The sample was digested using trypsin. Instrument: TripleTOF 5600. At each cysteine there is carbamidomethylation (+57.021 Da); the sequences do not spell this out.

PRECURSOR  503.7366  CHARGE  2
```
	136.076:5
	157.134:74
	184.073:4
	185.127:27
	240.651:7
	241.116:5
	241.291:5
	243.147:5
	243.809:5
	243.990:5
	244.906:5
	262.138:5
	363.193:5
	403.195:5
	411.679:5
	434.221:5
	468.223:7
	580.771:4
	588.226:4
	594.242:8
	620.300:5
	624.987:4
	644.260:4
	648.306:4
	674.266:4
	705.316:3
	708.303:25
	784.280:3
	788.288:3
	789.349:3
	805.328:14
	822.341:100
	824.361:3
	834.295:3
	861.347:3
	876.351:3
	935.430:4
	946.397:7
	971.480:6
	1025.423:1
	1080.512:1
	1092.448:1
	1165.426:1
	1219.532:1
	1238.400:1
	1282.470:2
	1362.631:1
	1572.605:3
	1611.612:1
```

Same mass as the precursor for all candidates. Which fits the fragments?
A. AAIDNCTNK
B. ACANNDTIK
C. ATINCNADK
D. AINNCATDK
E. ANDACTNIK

Best fit: D

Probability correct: 0.99
Peak labels:
mz,ion
157.134,a2
185.127,b2
262.138,y2
363.193,y3
411.679,y7^2
434.221,y4
468.223,y8^2
708.303,y6
805.328,y7-NH3
822.341,y7
935.430,y8